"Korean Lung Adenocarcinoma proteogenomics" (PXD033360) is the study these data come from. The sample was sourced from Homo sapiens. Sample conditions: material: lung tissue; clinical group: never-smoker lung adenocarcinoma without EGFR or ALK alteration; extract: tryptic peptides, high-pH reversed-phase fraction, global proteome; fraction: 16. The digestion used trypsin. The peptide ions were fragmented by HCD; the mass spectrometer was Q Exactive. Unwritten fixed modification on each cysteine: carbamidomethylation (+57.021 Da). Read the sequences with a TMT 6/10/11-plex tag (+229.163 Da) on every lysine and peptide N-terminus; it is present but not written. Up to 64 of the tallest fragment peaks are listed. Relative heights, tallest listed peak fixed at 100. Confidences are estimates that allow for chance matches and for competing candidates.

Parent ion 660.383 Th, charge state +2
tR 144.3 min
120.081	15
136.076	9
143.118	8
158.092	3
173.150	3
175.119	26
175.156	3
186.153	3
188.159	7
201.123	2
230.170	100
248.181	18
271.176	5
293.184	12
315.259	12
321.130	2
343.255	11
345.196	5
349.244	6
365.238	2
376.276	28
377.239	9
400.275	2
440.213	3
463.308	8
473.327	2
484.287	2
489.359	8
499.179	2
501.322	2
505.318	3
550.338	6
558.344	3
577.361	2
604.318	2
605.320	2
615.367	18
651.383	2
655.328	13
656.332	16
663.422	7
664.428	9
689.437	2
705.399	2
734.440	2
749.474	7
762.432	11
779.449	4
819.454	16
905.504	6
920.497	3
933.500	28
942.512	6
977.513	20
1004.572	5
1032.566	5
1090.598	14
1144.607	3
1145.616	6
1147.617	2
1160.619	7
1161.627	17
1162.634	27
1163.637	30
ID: LGTGGFGNVIR
Posterior probability: 99%
Modifications: only the fixed ones; Molecular formula: C56[13C]4H99N16[15N]O16; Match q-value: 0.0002
Explained peaks: immonium F 120.081 | y1-NH3 158.092 | y1 175.119 | intact tag 230.170 | y2-NH3 271.176 | a1 315.259 | b1 343.255 | b2 400.275 | a3 473.327 | y4-NH3 484.287 | b3 501.322 | b4 558.344 | b5 615.367 | parent-H2O(2+) 651.383 | y6 705.399 | a6 734.440 | b6 762.432 | b7 819.454 | a8 905.504 | y9 920.497 | b8 933.500 | y10 977.513 | a9 1004.572 | b9 1032.566